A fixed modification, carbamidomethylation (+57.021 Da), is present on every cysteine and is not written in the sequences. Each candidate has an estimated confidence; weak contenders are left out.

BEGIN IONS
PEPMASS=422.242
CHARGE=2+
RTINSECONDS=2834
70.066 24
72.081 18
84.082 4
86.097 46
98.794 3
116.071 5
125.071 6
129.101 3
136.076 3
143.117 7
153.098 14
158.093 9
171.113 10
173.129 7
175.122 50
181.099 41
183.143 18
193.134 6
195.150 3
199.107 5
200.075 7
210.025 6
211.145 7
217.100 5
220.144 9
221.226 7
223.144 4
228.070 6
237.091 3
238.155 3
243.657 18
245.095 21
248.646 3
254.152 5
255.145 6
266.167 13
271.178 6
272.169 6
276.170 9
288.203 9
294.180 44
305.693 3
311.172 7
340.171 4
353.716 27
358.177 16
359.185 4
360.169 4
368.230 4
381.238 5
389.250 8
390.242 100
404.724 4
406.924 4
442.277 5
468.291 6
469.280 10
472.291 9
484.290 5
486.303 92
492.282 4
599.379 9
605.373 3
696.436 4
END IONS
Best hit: M(ox)PIPTLR
Reliability: very high, 99%
Next best: n/a
Mods: oxidation on M1; Calculated monoisotopic mass: 842.4684 Da; Share of listed intensity explained: 67%; Source protein: Proline--tRNA ligase (proS, Q04MI4); Residues the ladder does not order: none
Matched peaks: 70.066 imm. P | 86.097 imm. L/I | 158.093 y1-17 | 171.113 int(PT-28) | 175.122 y1 | 181.099 b2-64 | 199.107 int(PT) | 211.145 int(PI) | 217.100 a2 | 243.657 y4^2+ | 245.095 b2 | 271.178 y2-17 | 288.203 y2 | 294.180 b3-64 | 340.171 b3-18 | 358.177 b3 | 389.250 y3 | 390.242 prec-64^2+ | 468.291 y4-18 | 469.280 y4-17 | 486.303 y4 | 492.282 b5-64 | 599.379 y5 | 696.436 y6

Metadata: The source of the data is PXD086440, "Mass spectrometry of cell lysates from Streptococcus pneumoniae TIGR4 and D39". Organisms in this study: Streptococcus pneumoniae TIGR4 and Streptococcus pneumoniae D39. Sample conditions: strain: D39; genotype: wild type; material: cell lysate; extract: size-exclusion fractions 4-5, >10 kDa, SDS-PAGE band. Peptides were generated by digestion with trypsin. Instrument: Q Exactive HF.